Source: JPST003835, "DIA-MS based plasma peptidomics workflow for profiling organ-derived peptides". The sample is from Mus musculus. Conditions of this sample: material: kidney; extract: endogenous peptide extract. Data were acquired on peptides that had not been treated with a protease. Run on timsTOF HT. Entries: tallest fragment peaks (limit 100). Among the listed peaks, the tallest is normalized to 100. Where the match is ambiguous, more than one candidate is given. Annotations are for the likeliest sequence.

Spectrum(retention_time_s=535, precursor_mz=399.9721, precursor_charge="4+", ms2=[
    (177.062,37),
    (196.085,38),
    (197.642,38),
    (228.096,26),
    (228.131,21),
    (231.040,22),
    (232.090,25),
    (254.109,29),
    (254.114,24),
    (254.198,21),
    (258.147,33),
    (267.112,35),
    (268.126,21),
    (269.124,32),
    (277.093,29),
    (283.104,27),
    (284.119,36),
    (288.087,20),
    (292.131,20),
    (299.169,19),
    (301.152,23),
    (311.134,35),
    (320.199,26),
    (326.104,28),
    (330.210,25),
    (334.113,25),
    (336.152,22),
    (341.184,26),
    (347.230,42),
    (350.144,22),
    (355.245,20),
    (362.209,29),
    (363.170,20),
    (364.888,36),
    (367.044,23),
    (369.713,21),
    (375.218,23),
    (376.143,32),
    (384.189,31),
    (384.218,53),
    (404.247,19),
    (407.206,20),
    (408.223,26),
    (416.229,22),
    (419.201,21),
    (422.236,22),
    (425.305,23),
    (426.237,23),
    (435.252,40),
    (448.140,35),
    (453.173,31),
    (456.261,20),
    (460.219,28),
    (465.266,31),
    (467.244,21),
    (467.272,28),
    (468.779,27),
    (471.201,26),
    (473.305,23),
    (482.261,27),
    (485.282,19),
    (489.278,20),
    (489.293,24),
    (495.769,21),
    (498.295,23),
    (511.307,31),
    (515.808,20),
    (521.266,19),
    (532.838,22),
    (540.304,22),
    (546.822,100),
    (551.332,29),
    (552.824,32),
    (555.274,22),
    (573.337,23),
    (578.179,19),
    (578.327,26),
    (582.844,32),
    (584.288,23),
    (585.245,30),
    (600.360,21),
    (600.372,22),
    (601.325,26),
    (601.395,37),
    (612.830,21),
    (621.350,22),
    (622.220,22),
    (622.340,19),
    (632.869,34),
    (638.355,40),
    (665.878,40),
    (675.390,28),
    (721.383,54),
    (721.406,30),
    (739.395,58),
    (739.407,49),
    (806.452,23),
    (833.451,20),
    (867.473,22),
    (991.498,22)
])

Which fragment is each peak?
b3 at 232.090 | y3 at 347.230 | y10(3+) at 364.888 | y4 at 404.247 | y9-H2O(2+) at 489.293 | y9(2+) at 498.295 | y10(2+) at 546.822 | y11-H2O(2+) at 573.337 | y12(2+) at 632.869 | y6 at 638.355 | y7-H2O at 721.383 | y7 at 739.395

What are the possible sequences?
SSGTTAPKKTSFGSLK (firm, 99%)

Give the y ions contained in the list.
y3, y4, y6, y7, y9, y10 and y12.

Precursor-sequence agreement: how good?
Since the calculated m/z is 399.9702, the error works out to +4.6 ppm.

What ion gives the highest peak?
Ion y10(2+) is the peak at m/z 546.822: the last 10 residues (PKKTSFGSLK), charge 2+.

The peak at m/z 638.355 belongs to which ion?
Assignment for m/z 638.355: y6, i.e. the last 6 residues (SFGSLK), charge 1+.